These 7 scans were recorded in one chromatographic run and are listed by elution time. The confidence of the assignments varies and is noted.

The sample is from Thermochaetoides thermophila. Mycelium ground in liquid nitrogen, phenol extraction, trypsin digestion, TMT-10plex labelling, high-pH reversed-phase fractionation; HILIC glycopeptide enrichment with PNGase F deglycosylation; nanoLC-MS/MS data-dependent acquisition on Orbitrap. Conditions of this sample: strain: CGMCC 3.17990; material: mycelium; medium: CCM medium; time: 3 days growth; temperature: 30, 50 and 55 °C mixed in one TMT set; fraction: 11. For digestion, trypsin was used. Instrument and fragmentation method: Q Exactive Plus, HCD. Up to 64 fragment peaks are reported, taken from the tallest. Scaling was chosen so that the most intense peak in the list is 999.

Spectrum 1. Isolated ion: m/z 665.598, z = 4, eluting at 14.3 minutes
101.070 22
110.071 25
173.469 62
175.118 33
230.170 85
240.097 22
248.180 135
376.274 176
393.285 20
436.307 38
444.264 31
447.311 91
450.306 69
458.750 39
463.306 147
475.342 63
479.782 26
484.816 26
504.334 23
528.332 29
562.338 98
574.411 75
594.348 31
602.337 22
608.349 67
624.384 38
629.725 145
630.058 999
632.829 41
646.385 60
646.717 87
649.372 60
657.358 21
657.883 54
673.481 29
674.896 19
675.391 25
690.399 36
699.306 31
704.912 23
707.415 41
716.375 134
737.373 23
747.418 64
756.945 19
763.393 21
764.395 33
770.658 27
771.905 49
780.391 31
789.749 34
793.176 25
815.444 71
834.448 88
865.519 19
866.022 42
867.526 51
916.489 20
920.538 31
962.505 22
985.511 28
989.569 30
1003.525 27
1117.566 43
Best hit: [TMT6plex]-VN[Deamidated]GTNVTSNPAGVQQQSGQDAK[TMT6plex]
Match confidence: probable
Chemical formula: C104[13C]8H185N31[15N]2O41
Theoretical neutral mass: 2658.3615 Da
Bond coverage: 14 of 21
From protein: Cation-transporting ATPase-like protein (CTHT_0032200, G0S4Z4)
Matched peaks:
101.070 22 imm(Q)
110.071 25 ?
173.469 62 ?
175.118 33 ?
230.170 85 intact tag
240.097 22 ?
248.180 135 ?
376.274 176 y1+
393.285 20 ?
436.307 38 ?
444.264 31 b2+
447.311 91 y2+
450.306 69 ?
458.750 39 ?
463.306 147 ?
475.342 63 ?
479.782 26 ?
484.816 26 ?
504.334 23 ?
528.332 29 ?
562.338 98 y3+
574.411 75 ?
594.348 31 ?
602.337 22 b4+
608.349 67 ?
624.384 38 ?
629.725 145 ?
630.058 999 ?
632.829 41 ?
646.385 60 ?
646.717 87 ?
649.372 60 ?
657.358 21 ?
657.883 54 ?
673.481 29 ?
674.896 19 ?
675.391 25 ?
690.399 36 y4+
699.306 31 ?
704.912 23 ?
707.415 41 ?
716.375 134 b5+
737.373 23 ?
747.418 64 y5+
756.945 19 ?
763.393 21 y13-NH3++
764.395 33 ?
770.658 27 ?
771.905 49 y13++
780.391 31 ?
789.749 34 ?
793.176 25 ?
815.444 71 b6+
834.448 88 y6+
865.519 19 ?
866.022 42 ?
867.526 51 ?
916.489 20 b7+
920.538 31 ?
962.505 22 y7+
985.511 28 b8-H2O+
989.569 30 ?
1003.525 27 b8+
1117.566 43 b9+

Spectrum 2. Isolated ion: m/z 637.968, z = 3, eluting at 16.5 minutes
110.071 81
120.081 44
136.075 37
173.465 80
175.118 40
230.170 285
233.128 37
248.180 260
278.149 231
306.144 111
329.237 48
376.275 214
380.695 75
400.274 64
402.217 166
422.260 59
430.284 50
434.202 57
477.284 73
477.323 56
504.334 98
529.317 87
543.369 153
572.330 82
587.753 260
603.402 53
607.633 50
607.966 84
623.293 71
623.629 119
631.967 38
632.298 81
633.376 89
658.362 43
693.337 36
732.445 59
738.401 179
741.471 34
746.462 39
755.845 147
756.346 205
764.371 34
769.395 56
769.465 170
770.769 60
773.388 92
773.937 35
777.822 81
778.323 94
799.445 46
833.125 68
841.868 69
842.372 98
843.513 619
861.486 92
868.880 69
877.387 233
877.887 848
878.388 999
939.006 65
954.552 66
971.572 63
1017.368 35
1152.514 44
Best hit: [TMT6plex]-GDYQAC[Carbamidomethyl]IDTC[Carbamidomethyl]TK[TMT6plex], carrying a sodium ion in place of a proton (+21.982 Da) at an undetermined site
Match confidence: possible
Matched peaks:
110.071 81 ?
120.081 44 ?
136.075 37 imm(Y)
173.465 80 ?
175.118 40 ?
230.170 285 intact tag
233.128 37 ?
248.180 260 ?
278.149 231 ?
306.144 111 ?
329.237 48 ?
376.275 214 y1+
380.695 75 ?
400.274 64 ?
402.217 166 b2+
422.260 59 ?
430.284 50 ?
434.202 57 ?
477.284 73 ?
477.323 56 y2+
504.334 98 ?
529.317 87 ?
543.369 153 ?
572.330 82 ?
587.753 260 ?
603.402 53 ?
607.633 50 ?
607.966 84 ?
623.293 71 ?
623.629 119 ?
631.967 38 prec-H2O+++
632.298 81 prec-NH3+++
633.376 89 ?
658.362 43 ?
693.337 36 b4+
732.445 59 ?
738.401 179 y4+
741.471 34 ?
746.462 39 ?
755.845 147 y10++
756.346 205 y10++ isotope
764.371 34 b5+
769.395 56 ?
769.465 170 ?
770.769 60 ?
773.388 92 ?
773.937 35 ?
777.822 81 ?
778.323 94 ?
799.445 46 ?
833.125 68 ?
841.868 69 ?
842.372 98 ?
843.513 619 ?
861.486 92 ?
868.880 69 ?
877.387 233 ?
877.887 848 ?
878.388 999 ?
939.006 65 ?
954.552 66 ?
971.572 63 ?
1017.368 35 ?
1152.514 44 ?

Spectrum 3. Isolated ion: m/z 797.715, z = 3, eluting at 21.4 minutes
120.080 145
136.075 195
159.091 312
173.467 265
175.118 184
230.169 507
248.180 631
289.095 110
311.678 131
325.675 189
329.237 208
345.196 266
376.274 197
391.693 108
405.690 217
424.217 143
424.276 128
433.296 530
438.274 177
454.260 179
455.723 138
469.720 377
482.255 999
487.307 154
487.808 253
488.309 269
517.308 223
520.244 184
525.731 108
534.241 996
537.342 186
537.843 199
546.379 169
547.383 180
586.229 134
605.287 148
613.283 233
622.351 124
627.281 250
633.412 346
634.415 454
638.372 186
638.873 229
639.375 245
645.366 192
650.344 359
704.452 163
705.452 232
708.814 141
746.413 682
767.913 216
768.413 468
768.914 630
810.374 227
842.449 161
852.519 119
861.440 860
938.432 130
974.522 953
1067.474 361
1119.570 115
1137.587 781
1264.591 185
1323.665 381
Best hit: [TMT6plex]-DHPAC[Carbamidomethyl]QEWYLDTQGTALR at M+1
Match confidence: confident
Chemical formula: C101[13C]4H157N28[15N]O33S
Theoretical neutral mass: 2389.1324 Da
Bond coverage: 13 of 17
From protein: DNA-directed RNA polymerase subunit (CTHT_0058480, G0SCU7)
Matched peaks:
120.080 145 ?
136.075 195 imm(Y)
159.091 312 imm(W)
173.467 265 ?
175.118 184 y1+
230.169 507 intact tag
248.180 631 ?
289.095 110 int C[Carbamidomethyl]Q
311.678 131 ?
325.675 189 b4++
329.237 208 ?
345.196 266 b1+
376.274 197 ?
391.693 108 ?
405.690 217 b5++
424.217 143 ?
424.276 128 ?
433.296 530 ?
438.274 177 ?
454.260 179 a2+
455.723 138 ?
469.720 377 b6++
482.255 999 b2+
487.307 154 ?
487.808 253 ?
488.309 269 ?
517.308 223 y5+
520.244 184 ?
525.731 108 b7-NH3++
534.241 996 b7++
537.342 186 ?
537.843 199 ?
546.379 169 ?
547.383 180 ?
586.229 134 int PAC[Carbamidomethyl]QE
605.287 148 ?
613.283 233 ?
622.351 124 a4+
627.281 250 b8++
633.412 346 ?
634.415 454 ?
638.372 186 ?
638.873 229 ?
639.375 245 ?
645.366 192 y6+
650.344 359 b4+
704.452 163 ?
705.452 232 ?
708.814 141 b9++
746.413 682 y7+
767.913 216 ?
768.413 468 ?
768.914 630 ?
810.374 227 b5+
842.449 161 ?
852.519 119 ?
861.440 860 y8+
938.432 130 b6+
974.522 953 y9+
1067.474 361 b7+
1119.570 115 y10-H2O+
1137.587 781 y10+
1264.591 185 ?
1323.665 381 y11+

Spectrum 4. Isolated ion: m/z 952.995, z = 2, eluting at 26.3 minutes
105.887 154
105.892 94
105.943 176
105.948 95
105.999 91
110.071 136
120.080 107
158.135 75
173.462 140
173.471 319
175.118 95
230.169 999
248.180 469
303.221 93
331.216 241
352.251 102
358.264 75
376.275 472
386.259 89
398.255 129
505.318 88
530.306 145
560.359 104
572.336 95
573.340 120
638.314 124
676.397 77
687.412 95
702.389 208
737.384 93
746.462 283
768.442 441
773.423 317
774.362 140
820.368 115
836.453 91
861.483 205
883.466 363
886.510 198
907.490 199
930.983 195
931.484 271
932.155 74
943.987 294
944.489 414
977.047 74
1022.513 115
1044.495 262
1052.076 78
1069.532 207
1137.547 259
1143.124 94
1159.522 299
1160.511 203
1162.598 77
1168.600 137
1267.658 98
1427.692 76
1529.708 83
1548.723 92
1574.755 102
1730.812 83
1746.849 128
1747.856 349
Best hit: [TMT6plex]-TFC[Carbamidomethyl]VVADDLQEK[TMT6plex], carrying a sodium ion in place of a proton (+21.982 Da) at an undetermined site
Match confidence: probable
From protein: Methyltransferase-like protein (CTHT_0029030, G0S816)
Matched peaks:
105.887 154 ?
105.892 94 ?
105.943 176 ?
105.948 95 ?
105.999 91 ?
110.071 136 ?
120.080 107 imm(F)
158.135 75 ?
173.462 140 ?
173.471 319 ?
175.118 95 ?
230.169 999 intact tag
248.180 469 ?
303.221 93 a1+
331.216 241 b1+
352.251 102 ?
358.264 75 y1-H2O+
376.275 472 y1+
386.259 89 ?
398.255 129 ?
505.318 88 ?
530.306 145 ?
560.359 104 ?
572.336 95 ?
573.340 120 ?
638.314 124 b3+
676.397 77 ?
687.412 95 ?
702.389 208 ?
737.384 93 b4+
746.462 283 ?
768.442 441 y4+
773.423 317 ?
774.362 140 ?
820.368 115 ?
836.453 91 b5+
861.483 205 ?
883.466 363 y5+
886.510 198 ?
907.490 199 b6+
930.983 195 ?
931.484 271 ?
932.155 74 ?
943.987 294 prec-H2O++
944.489 414 prec-NH3++
977.047 74 ?
1022.513 115 b7+
1044.495 262 ?
1052.076 78 ?
1069.532 207 y7+
1137.547 259 b8+
1143.124 94 ?
1159.522 299 ?
1160.511 203 ?
1162.598 77 ?
1168.600 137 y8+
1267.658 98 y9+
1427.692 76 y10+
1529.708 83 b11+
1548.723 92 ?
1574.755 102 y11+
1730.812 83 ?
1746.849 128 ?
1747.856 349 ?

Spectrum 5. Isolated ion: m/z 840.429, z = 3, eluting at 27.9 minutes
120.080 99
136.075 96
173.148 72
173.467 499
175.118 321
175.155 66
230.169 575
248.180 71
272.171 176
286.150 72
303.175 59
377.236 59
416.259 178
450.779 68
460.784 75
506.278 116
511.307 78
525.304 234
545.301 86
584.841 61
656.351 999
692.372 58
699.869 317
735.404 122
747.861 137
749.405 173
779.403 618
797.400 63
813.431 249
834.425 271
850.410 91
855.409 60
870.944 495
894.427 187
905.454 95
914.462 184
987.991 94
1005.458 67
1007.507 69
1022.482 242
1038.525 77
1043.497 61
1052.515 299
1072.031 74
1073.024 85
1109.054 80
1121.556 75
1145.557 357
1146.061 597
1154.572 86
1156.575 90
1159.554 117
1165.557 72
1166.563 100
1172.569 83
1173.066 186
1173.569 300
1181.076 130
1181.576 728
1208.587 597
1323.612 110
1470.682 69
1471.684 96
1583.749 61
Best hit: [TMT6plex]-FEK[TMT6plex]E[Carbamidomethyl]FDSVQDSFELQR
Match confidence: likely
Competing matches: [TMT6plex]-FE[Carbamidomethyl]K[TMT6plex]EFDSVQDSFELQR - unlikely
Matched peaks (best match):
120.080 99 imm(F)
136.075 96 ?
173.148 72 ?
173.467 499 ?
175.118 321 y1+
175.155 66 ?
230.169 575 intact tag
248.180 71 ?
272.171 176 ?
286.150 72 y2-NH3+
303.175 59 y2+
377.236 59 b1+
416.259 178 y3+
450.779 68 ?
460.784 75 ?
506.278 116 b2+
511.307 78 ?
525.304 234 b4++
545.301 86 y4+
584.841 61 ?
656.351 999 b6++
692.372 58 y5+
699.869 317 b7++
735.404 122 ?
747.861 137 ?
749.405 173 b8++
779.403 618 y6+
797.400 63 ?
813.431 249 b9++
834.425 271 prec-H2O+++
850.410 91 ?
855.409 60 ?
870.944 495 b10++
894.427 187 y7+
905.454 95 b11-H2O++
914.462 184 b11++
987.991 94 b12++
1005.458 67 y8-NH3+
1007.507 69 y14++
1022.482 242 y8+
1038.525 77 ?
1043.497 61 b13-H2O++
1052.515 299 b13++
1072.031 74 y15++
1073.024 85 ?
1109.054 80 b14++
1121.556 75 y9+
1145.557 357 ?
1146.061 597 ?
1154.572 86 ?
1156.575 90 ?
1159.554 117 ?
1165.557 72 ?
1166.563 100 ?
1172.569 83 ?
1173.066 186 ?
1173.569 300 ?
1181.076 130 ?
1181.576 728 ?
1208.587 597 y10+
1323.612 110 y11+
1470.682 69 y12+
1471.684 96 y12+ isotope
1583.749 61 ?

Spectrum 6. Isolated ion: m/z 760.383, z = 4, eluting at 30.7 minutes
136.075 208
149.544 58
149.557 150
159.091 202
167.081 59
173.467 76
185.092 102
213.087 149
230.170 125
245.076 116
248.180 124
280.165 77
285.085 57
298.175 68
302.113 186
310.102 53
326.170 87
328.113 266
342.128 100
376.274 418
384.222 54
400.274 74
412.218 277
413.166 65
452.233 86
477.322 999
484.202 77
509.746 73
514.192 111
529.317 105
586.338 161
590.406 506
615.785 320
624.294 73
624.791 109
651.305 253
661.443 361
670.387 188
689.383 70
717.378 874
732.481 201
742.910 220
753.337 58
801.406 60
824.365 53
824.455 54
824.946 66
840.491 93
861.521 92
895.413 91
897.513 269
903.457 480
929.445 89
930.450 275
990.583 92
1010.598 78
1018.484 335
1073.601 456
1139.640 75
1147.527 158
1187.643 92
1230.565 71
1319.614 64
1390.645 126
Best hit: [TMT6plex]-VAEGMWDETAAYPSLNPDEAAITK[TMT6plex] at M+1
Match confidence: confident
Chemical formula: C129[13C]8H211N29[15N]2O44S
Theoretical neutral mass: 3036.5156 Da
Bond coverage: 18 of 23
From protein: Actin-related protein 4 (CTHT_0055020, G0SBW4)
Matched peaks:
136.075 208 imm(Y)
149.544 58 ?
149.557 150 ?
159.091 202 imm(W)
167.081 59 int PS-H2O
173.467 76 ?
185.092 102 int PS
213.087 149 int PD
230.170 125 intact tag
245.076 116 int DE
248.180 124 ?
280.165 77 int PSL-H2O
285.085 57 ?
298.175 68 int PSL
302.113 186 int WD
310.102 53 ?
326.170 87 ?
328.113 266 ?
342.128 100 int PDE
376.274 418 y1+
384.222 54 ?
400.274 74 b2+
412.218 277 int PSLN
413.166 65 int PDEA
452.233 86 ?
477.322 999 y2+
484.202 77 int PDEAA
509.746 73 ?
514.192 111 ?
529.317 105 b3+
586.338 161 b4+
590.406 506 y3+
615.785 320 ?
624.294 73 int PSLNPD
624.791 109 ?
651.305 253 ?
661.443 361 y4+
670.387 188 ?
689.383 70 a5+
717.378 874 b5+
732.481 201 y5+
742.910 220 y12++
753.337 58 ?
801.406 60 ?
824.365 53 ?
824.455 54 ?
824.946 66 ?
840.491 93 ?
861.521 92 y6+
895.413 91 ?
897.513 269 ?
903.457 480 b6+
929.445 89 ?
930.450 275 ?
990.583 92 ?
1010.598 78 ?
1018.484 335 b7+
1073.601 456 y8+
1139.640 75 ?
1147.527 158 b8+
1187.643 92 y9+
1230.565 71 b9-H2O+
1319.614 64 b10+
1390.645 126 b11+

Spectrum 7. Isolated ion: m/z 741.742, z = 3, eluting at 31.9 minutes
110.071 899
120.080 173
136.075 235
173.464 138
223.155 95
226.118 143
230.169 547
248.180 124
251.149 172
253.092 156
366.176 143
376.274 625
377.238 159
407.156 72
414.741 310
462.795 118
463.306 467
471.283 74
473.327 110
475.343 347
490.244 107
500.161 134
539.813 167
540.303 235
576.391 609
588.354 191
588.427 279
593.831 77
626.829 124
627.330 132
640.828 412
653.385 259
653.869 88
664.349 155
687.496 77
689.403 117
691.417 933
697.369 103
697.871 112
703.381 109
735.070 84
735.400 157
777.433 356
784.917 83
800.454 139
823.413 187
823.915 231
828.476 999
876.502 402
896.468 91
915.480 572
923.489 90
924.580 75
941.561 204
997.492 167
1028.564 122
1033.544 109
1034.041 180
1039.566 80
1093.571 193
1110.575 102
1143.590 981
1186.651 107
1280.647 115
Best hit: [TMT6plex]-FYIFDLDHLHDLSK[TMT6plex] at M+2
Match confidence: confident
Chemical formula: C100[13C]8H159N21[15N]2O27
Theoretical neutral mass: 2220.1985 Da
Bond coverage: 13 of 13
From protein: C-8 sterol isomerase (CTHT_0062240, G0SE32)
Matched peaks:
110.071 899 imm(H)
120.080 173 imm(F)
136.075 235 imm(Y)
173.464 138 ?
223.155 95 y2-H2O++
226.118 143 ?
230.169 547 intact tag
248.180 124 ?
251.149 172 int HL
253.092 156 int DH
366.176 143 int LDH
376.274 625 y1+
377.238 159 b1+
407.156 72 ?
414.741 310 y5++
462.795 118 ?
463.306 467 y2+
471.283 74 y6++
473.327 110 ?
475.343 347 ?
490.244 107 ?
500.161 134 ?
539.813 167 y7++
540.303 235 b2+
576.391 609 y3+
588.354 191 ?
588.427 279 ?
593.831 77 ?
626.829 124 ?
627.330 132 ?
640.828 412 b8++
653.385 259 b3+
653.869 88 y9++
664.349 155 ?
687.496 77 ?
689.403 117 ?
691.417 933 y4+
697.369 103 b9++
697.871 112 b9++ isotope
703.381 109 ?
735.070 84 prec-H2O+++
735.400 157 prec-NH3+++
777.433 356 ?
784.917 83 y11++
800.454 139 b4+
823.413 187 b11++
823.915 231 b11++ isotope
828.476 999 y5+
876.502 402 ?
896.468 91 ?
915.480 572 b5+
923.489 90 ?
924.580 75 ?
941.561 204 y6+
997.492 167 ?
1028.564 122 b6+
1033.544 109 ?
1034.041 180 ?
1039.566 80 ?
1093.571 193 ?
1110.575 102 ?
1143.590 981 b7+
1186.651 107 ?
1280.647 115 b8+